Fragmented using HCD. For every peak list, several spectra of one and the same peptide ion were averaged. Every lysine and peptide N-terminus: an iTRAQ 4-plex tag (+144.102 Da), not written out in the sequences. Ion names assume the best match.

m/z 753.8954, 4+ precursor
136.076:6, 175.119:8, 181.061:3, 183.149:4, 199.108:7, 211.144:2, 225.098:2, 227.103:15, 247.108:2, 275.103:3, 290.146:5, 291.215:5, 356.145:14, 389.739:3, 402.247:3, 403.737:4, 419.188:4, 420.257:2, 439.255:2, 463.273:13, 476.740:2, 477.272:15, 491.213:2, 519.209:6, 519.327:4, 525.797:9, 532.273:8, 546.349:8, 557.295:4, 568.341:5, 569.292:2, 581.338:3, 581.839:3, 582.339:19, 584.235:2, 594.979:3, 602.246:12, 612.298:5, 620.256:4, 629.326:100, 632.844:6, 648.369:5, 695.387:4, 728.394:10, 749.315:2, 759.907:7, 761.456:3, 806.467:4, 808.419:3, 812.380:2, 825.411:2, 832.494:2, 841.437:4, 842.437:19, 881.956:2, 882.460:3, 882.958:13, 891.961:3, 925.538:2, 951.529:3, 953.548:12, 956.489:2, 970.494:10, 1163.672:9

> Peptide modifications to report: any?
Nope.

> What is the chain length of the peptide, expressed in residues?
The peptide is 22 residues long.

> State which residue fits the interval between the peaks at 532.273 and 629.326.
The separation is 97.053, consistent with proline (P) at residue mass 97.053.

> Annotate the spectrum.
  136.076 immonium Y
  175.119 y1
  183.149 int PI-CO
  199.108 int PE-CO
  211.144 int PI
  227.103 int PE
  290.146 y2
  356.145 int PEE
  403.737 b4++
  419.188 y3
  439.255 int VPLE
  477.272 b5++
  519.209 int PEEY
  525.797 b6++
  532.273 y4
  546.349 b2
  582.339 b7++
  612.298 y5-NH3
  620.256 int PEEYT
  629.326 y5
  695.387 b9++
  728.394 y6
  759.907 b10++
  806.467 b4
  825.411 y7-NH3
  841.437 b11++
  842.437 y7
  882.958 b12-H2O++
  891.961 b12++
  956.489 b13-H2O++
  970.494 y8
  1163.672 b7

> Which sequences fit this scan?
1. EKPYFPIPEEYTFIQNVPLEDR (99%)